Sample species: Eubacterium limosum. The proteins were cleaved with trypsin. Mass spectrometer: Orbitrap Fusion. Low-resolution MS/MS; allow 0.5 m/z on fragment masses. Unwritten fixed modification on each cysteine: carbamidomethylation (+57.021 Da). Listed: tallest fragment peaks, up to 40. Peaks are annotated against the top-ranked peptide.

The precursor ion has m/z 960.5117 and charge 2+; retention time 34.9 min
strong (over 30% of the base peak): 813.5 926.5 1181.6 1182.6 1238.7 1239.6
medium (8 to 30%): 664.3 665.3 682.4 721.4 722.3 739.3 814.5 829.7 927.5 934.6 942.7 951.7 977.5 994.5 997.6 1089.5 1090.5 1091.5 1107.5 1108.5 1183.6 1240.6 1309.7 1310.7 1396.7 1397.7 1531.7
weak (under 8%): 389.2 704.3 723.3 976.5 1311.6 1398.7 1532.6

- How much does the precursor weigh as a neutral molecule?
  Multiplying (m/z − 1.00728) by 2 gives a neutral mass of 1919.009 Da.

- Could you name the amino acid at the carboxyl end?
  K, that is, lysine.

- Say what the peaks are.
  [(389.2, "y3"), (664.3, "b6-H2O"), (665.3, "b6-NH3"), (682.4, "b6"), (721.4, "b7-H2O"), (722.3, "b7-NH3"), (723.3, "b7-NH3 13C"), (739.3, "b7"), (813.5, "y7"), (814.5, "y7 13C"), (829.7, "y16^2"), (926.5, "y8"), (927.5, "y8 13C"), (951.7, "p-H2O^2"), (976.5, "b10-H2O"), (977.5, "b10-NH3"), (994.5, "b10"), (997.6, "y9"), (1089.5, "b11-H2O"), (1090.5, "b11-NH3"), (1091.5, "b11-NH3 13C"), (1107.5, "b11"), (1108.5, "b11 13C"), (1181.6, "y11"), (1182.6, "y11 13C"), (1238.7, "y12"), (1239.6, "y12 13C"), (1309.7, "y13"), (1310.7, "y13 13C"), (1396.7, "y14"), (1397.7, "y14 13C"), (1531.7, "b15"), (1532.6, "b15 13C")]

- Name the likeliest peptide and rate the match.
  VYNFSAGPSALPVEVLEK 0.99

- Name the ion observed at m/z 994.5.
  Peak m/z 994.5 -> b10: the first 10 residues (VYNFSAGPSA), charge 1+.

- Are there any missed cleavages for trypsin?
  No.